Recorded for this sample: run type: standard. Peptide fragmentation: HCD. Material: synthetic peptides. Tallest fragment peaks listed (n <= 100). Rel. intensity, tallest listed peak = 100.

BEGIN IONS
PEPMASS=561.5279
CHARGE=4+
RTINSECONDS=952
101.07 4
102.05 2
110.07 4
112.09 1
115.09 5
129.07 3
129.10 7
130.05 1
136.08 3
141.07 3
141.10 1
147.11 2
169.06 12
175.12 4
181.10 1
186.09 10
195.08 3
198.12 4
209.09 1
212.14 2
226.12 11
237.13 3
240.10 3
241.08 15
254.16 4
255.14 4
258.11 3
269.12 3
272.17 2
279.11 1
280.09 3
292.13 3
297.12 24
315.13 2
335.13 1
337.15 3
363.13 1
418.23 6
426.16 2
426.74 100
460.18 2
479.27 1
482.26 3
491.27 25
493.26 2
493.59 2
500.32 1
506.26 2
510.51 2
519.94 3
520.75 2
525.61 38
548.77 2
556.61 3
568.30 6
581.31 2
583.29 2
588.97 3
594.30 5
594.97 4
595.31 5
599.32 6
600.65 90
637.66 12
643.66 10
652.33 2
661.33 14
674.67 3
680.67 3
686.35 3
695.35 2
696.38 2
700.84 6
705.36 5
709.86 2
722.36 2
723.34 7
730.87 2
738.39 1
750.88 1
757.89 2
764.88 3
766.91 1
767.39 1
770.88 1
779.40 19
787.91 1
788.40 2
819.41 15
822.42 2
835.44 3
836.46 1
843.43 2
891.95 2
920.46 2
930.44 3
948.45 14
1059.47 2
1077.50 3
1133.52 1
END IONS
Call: EGQEPQPRPQDEPRAQQPR
Match confidence: confident
Other contenders: nothing close
Mods: none | Molecular formula: C92H147N33O33 | Monoisotopic mass: 2242.0839 Da | Intensity explained: 70% | Bonds covered: 14 of 18 | Precursor neutral mass: 2242.082 Da
Peak assignments: 101.07 (imm Q), 102.05 (a1), 112.09 (imm R-17), 169.06 (b2-18), 175.12 (y1), 186.09 (GQ internal), 198.12 (PQ-28 internal), 226.12 (PQ internal), 240.10 (QE-18 internal), 254.16 (y2-18), 255.14 (y2-17), 258.11 (QE internal), 272.17 (y2), 297.12 (b3-18), 315.13 (b3), 418.23 (y7-17^2+), 426.16 (b4-18), 426.74 (y7^2+), 479.27 (PQPR internal), 482.26 (y8-18^2+), 491.27 (y8^2+), 493.26 (y12^3+), 493.59 (y12^3+ isotope), 525.61 (y13^3+), 548.77 (y9^2+), 568.30 (y14^3+), 594.30 (PRPQD internal), 599.32 (y5), 600.65 (y15^3+), 643.66 (y16^3+), 652.33 (y11-18^2+), 661.33 (y11^2+), 686.35 (y17^3+), 705.36 (y18^3+), 723.34 (PRPQDE internal), 730.87 (y12-17^2+), 738.39 (y6-17), 779.40 (y13-17^2+), 787.91 (y13^2+), 843.43 (y14-17^2+), 891.95 (y15-17^2+)